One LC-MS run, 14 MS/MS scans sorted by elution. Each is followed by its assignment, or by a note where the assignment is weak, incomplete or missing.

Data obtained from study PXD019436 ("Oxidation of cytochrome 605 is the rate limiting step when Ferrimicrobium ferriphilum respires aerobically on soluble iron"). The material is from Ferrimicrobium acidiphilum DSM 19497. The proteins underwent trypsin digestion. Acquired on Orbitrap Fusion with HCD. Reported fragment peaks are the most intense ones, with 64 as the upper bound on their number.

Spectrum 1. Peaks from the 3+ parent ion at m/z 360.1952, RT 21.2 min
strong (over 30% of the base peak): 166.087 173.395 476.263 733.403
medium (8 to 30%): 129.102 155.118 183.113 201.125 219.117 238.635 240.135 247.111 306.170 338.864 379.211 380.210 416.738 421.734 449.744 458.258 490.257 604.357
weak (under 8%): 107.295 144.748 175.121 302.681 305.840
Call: VM(+15.99)VEKPFGR (very strong, 99%)
Molecular formula: C48H79N13O13S; Share of listed intensity explained: 61%; Bond coverage: 7 of 8; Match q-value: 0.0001
Ions assigned: 175.121 y1, 183.113 b2-CH4SO, 219.117 a2, 238.635 y4 2+, 247.111 b2, 302.681 y5 2+, 338.864 precursor-CH4SO 3+, 379.211 y3, 416.738 y7 2+, 458.258 y8-CH4SO 2+, 476.263 y4, 490.257 y8 2+, 604.357 y5, 733.403 y6

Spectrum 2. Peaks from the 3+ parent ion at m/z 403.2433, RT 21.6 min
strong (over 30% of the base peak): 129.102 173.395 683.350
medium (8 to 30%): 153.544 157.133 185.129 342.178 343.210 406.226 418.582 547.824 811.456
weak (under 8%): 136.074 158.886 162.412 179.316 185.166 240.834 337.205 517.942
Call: LALVKPGGEPAR (strong, 90%)
Molecular formula: C54H94N16O15; Share of listed intensity explained: 52%; Bond coverage: 5 of 11; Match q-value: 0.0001
Ions assigned: 157.133 a2, 185.129 b2, 342.178 y7 2+, 343.210 y3, 406.226 y8 2+, 547.824 y11 2+, 683.350 y7

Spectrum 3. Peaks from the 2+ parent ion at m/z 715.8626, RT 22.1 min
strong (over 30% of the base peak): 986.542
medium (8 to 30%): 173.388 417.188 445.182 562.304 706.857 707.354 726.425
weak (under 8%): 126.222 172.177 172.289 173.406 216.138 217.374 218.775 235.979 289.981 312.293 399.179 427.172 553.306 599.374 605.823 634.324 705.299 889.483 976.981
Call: YGSHPYPVIANGR (very strong, 99%)
Molecular formula: C65H95N19O18; Share of listed intensity explained: 84%; Bond coverage: 6 of 12; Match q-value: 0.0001
Ions assigned: 417.188 a4, 427.172 b4-H2O, 445.182 b4, 562.304 y10 2+, 605.823 y11 2+, 634.324 y12 2+, 705.299 b6, 706.857 precursor-H2O 2+, 707.354 precursor-NH3 2+, 726.425 y7, 889.483 y8, 986.542 y9

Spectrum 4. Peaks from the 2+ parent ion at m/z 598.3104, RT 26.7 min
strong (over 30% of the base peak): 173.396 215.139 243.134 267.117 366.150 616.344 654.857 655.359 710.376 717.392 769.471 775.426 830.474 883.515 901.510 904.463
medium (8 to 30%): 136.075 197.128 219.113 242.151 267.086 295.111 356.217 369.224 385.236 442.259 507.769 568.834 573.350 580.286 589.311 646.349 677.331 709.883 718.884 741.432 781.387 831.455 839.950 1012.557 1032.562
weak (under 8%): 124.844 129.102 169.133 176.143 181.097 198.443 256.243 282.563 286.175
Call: YMALTPGTSVR (very strong, 99%)
Molecular formula: C52H86N14O16S; Share of listed intensity explained: 44%; Bond coverage: 6 of 10; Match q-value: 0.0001
Ions assigned: 136.075 Y immonium, 197.128 internal LT-H2O, 215.139 internal LT, 267.117 a2, 286.175 internal ALT, 295.111 b2, 366.150 b3, 442.259 y9-H2O 2+, 507.769 y10-H2O 2+, 580.286 b5, 589.311 precursor-H2O 2+, 616.344 y6, 677.331 b6, 717.392 y7, 830.474 y8, 883.515 y9-H2O, 901.510 y9, 1032.562 y10

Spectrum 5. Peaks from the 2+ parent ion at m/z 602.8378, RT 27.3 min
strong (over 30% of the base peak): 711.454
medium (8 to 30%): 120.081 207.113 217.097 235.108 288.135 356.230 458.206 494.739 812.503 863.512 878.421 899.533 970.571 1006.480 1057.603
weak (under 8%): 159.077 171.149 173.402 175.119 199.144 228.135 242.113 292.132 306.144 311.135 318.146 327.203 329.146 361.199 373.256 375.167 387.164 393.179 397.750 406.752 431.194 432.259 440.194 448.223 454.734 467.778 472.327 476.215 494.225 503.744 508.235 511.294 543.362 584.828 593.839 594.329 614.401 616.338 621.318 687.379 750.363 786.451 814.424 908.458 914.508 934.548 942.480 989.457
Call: FSASTPAAVVVR (very strong, 99%)
Molecular formula: C54H89N15O16; Share of listed intensity explained: 66%; Bond coverage: 10 of 11; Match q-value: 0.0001
Ions assigned: 120.081 F immonium, 159.077 internal SA, 175.119 y1, 207.113 a2, 217.097 b2-H2O, 235.108 b2, 288.135 b3-H2O, 306.144 b3, 356.230 y7 2+, 373.256 y3, 375.167 b4-H2O, 393.179 b4, 397.750 y8-H2O 2+, 406.752 y8 2+, 472.327 y4, 476.215 b5-H2O, 494.225 b5, 543.362 y5, 593.839 precursor-H2O 2+, 594.329 precursor-NH3 2+, 614.401 y6, 711.454 y7, 812.503 y8, 899.533 y9, 970.571 y10, 1057.603 y11
Likely also present: VVQQELM(+15.99)WR/2 at m/z 602.81, with 199.144 b2, 327.203 b3, 361.199 y2, 508.235 y3, 621.318 y4, 750.363 y5, 878.421 y6, 1006.480 y7

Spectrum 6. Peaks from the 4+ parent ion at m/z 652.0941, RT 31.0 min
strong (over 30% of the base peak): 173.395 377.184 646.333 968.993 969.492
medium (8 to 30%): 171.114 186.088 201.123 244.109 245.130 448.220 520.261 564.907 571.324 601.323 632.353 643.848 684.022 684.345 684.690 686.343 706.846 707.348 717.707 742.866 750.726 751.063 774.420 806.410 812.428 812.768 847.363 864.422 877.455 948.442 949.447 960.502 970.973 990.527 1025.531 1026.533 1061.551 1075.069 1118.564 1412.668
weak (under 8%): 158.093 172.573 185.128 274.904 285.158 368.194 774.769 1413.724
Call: AVNATVLPLDKAPEGYSDFDKGVAK (strong, 90%)
Molecular formula: C117H185N29O38; Share of listed intensity explained: 55%; Bond coverage: 9 of 24; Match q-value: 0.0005
Ions assigned: 171.114 b2, 201.123 y2-NH3, 285.158 b3, 377.184 y10 3+, 448.220 internal FDKG, 646.333 y18 3+, 684.022 y19 3+, 706.846 y13 2+, 707.348 y13 2+ M+1, 750.726 y21 3+, 751.063 y21 3+ M+1, 774.420 y22 3+, 806.410 y15 2+, 812.428 y23 3+, 812.768 y23 3+ M+1, 968.993 y18 2+, 969.492 y18 2+ M+1, 1025.531 y19 2+, 1075.069 y20 2+, 1412.668 y13

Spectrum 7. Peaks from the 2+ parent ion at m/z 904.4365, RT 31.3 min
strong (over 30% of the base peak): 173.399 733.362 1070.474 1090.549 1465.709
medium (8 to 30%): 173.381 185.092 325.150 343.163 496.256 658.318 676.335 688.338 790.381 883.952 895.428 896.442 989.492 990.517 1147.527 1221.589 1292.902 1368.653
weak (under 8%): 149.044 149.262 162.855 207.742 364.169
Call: SPSAPFMTSTLQQEAGR (strong, 90%)
Molecular formula: C76H122N22O27S; Share of listed intensity explained: 53%; Bond coverage: 7 of 16; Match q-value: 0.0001
Ions assigned: 185.092 b2, 325.150 b4-H2O, 343.163 b4, 688.338 y6, 733.362 y13 2+, 895.428 precursor-H2O 2+, 989.492 y9, 1090.549 y10, 1221.589 y11, 1368.653 y12, 1465.709 y13

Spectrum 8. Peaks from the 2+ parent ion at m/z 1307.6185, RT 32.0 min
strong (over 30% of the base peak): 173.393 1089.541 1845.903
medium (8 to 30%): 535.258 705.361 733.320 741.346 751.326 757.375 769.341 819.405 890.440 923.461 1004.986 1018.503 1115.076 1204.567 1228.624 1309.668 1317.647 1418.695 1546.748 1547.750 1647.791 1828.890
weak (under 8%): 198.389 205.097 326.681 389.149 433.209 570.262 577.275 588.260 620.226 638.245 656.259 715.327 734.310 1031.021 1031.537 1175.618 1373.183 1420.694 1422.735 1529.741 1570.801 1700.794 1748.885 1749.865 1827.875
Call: LSGSSSSYPTTQTLDAQANGLC(+57.02)LDK (very strong, 99%)
Molecular formula: C108H176N30O43S; Share of listed intensity explained: 64%; Bond coverage: 13 of 24; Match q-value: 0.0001
Ions assigned: 389.149 internal C(+57.02)LD, 535.258 y4, 588.260 b7-H2O, 705.361 y6, 741.346 a8, 751.326 b8-H2O, 769.341 b8, 819.405 y7, 890.440 y8, 923.461 y17 2+, 1004.986 y18 2+, 1018.503 y9, 1089.541 y10, 1204.567 y11, 1317.647 y12, 1418.695 y13, 1529.741 y14-NH3, 1546.748 y14, 1547.750 y14 M+1, 1647.791 y15, 1827.875 y17-H2O, 1828.890 y17-NH3, 1845.903 y17

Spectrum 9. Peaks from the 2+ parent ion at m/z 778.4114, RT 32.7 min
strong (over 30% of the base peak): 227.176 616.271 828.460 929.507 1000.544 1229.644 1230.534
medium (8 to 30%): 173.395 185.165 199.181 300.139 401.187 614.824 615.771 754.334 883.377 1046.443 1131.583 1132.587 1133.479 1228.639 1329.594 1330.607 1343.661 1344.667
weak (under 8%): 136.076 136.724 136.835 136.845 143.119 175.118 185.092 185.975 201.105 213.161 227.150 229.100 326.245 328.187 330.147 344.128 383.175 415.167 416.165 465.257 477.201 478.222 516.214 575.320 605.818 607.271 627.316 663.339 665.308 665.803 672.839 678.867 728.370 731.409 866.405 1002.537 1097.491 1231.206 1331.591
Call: VLDPMATPGVASIER (very strong, 99%)
Molecular formula: C67H114N18O22S; Share of listed intensity explained: 47%; Bond coverage: 9 of 14; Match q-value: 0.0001
Ions assigned: 175.118 y1, 185.165 a2, 213.161 b2, 300.139 internal PMA, 328.187 b3, 344.128 internal DPM, 401.187 internal PMAT, 415.167 internal DPMA, 465.257 y9 2+, 575.320 y5, 605.818 y12-H2O 2+, 614.824 y12 2+, 627.316 b6, 663.339 y13-H2O 2+, 728.370 b7, 731.409 y7, 828.460 y8, 929.507 y9, 1000.544 y10, 1131.583 y11, 1132.587 y11 M+1, 1228.639 y12, 1229.644 y12 M+1, 1343.661 y13, 1344.667 y13 M+1
Likely also present: ILVPSYEFESSER/2 at m/z 778.39, with 227.176 b2, 326.245 b3, 607.271 y5, 754.334 y6, 883.377 y7, 1046.443 y8, 1133.479 y9, 1230.534 y10, 1329.594 y11

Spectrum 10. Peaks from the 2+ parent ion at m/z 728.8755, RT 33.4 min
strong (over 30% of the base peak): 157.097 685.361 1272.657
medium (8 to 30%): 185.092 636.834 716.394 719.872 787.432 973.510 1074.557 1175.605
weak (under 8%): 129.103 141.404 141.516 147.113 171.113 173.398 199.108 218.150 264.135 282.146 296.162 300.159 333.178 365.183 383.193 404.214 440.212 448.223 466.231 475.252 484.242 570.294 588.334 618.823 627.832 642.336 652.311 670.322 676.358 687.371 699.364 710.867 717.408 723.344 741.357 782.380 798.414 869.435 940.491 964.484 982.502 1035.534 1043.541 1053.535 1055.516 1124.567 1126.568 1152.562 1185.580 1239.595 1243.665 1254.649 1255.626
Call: SPPTTWAQLAADAK (very strong, 99%)
Molecular formula: C65H101N17O21; Share of listed intensity explained: 89%; Bond coverage: 13 of 13; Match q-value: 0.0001
Ions assigned: 129.103 y1-H2O, 147.113 y1, 157.097 a2, 171.113 internal PT-CO, 185.092 b2, 199.108 internal PT, 218.150 y2, 264.135 b3-H2O, 282.146 b3, 296.162 internal PPT, 333.178 y3, 365.183 b4-H2O, 383.193 b4, 404.214 y4, 466.231 b5-H2O, 475.252 y5, 484.242 b5, 588.334 y6, 627.832 y12-H2O 2+, 636.834 y12 2+, 652.311 b6-H2O, 670.322 b6, 676.358 y13-H2O 2+, 685.361 y13 2+, 699.364 y7-NH3, 716.394 y7, 719.872 precursor-H2O 2+, 723.344 b7-H2O, 741.357 b7, 787.432 y8, 964.484 b9-H2O, 973.510 y9, 982.502 b9, 1035.534 b10-H2O, 1053.535 b10, 1074.557 y10, 1124.567 b11, 1175.605 y11, 1239.595 b12, 1254.649 y12-H2O, 1255.626 y12-NH3, 1272.657 y12

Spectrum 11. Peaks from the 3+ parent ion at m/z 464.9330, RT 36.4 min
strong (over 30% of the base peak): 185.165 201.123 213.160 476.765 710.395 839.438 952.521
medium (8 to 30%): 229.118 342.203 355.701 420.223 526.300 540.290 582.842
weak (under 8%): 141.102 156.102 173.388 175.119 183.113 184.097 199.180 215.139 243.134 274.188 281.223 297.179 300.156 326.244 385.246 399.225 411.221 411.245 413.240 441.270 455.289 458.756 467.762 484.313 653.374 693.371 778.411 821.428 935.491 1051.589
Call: DIIVLEGLEHVR (very strong, 99%)
Molecular formula: C62H105N17O19; Share of listed intensity explained: 96%; Bond coverage: 10 of 11; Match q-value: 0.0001
Ions assigned: 175.119 y1, 185.165 internal IV-CO, 201.123 a2, 213.160 internal IV, 215.139 internal LE-CO, 229.118 b2, 243.134 internal LE, 274.188 y2, 300.156 internal LEG, 326.244 internal IIV, 342.203 b3, 355.701 y6 2+, 399.225 internal VLEG, 411.221 y7-H2O 2+, 411.245 y3, 413.240 internal LEGL, 420.223 y7 2+, 441.270 b4, 455.289 internal IVLE, 467.762 y8-H2O 2+, 476.765 y8 2+, 526.300 y9 2+, 540.290 y4, 582.842 y10 2+, 653.374 y5, 693.371 y6-NH3, 710.395 y6, 821.428 y7-H2O, 839.438 y7, 935.491 y8-NH3, 952.521 y8, 1051.589 y9

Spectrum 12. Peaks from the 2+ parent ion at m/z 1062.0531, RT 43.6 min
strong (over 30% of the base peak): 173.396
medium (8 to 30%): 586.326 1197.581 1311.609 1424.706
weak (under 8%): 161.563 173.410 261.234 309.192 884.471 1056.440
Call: GISSQLILNGEQVEESLIHG (weak, 60%); alternatively another sequence or form (weak, 40%)
Ions assigned: 586.326 b6, 1197.581 y11, 1311.609 y12, 1424.706 y13

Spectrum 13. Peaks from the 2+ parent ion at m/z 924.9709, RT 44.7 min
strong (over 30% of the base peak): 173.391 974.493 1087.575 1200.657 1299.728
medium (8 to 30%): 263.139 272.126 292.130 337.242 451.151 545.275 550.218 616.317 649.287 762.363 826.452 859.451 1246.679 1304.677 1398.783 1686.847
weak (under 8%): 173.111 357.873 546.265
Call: DGYDVVILDNLSADALR (strong, 90%)
Molecular formula: C80H129N21O29; Share of listed intensity explained: 58%; Bond coverage: 6 of 16; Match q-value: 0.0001
Ions assigned: 451.151 b4, 550.218 b5, 649.287 b6, 762.363 b7, 859.451 y8, 974.493 y9, 1087.575 y10, 1200.657 y11, 1299.728 y12, 1398.783 y13

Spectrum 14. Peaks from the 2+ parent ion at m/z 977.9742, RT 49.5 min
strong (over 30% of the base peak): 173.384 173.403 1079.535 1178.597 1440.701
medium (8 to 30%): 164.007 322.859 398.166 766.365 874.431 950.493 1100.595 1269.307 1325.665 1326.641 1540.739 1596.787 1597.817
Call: ETQGVDFVEALEYLADR (strong, 90%)
Molecular formula: C86H131N21O31; Share of listed intensity explained: 44%; Bond coverage: 7 of 16; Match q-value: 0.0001
Ions assigned: 398.166 b4-H2O, 766.365 y6, 950.493 y8, 1079.535 y9, 1178.597 y10, 1325.665 y11, 1440.701 y12, 1596.787 y14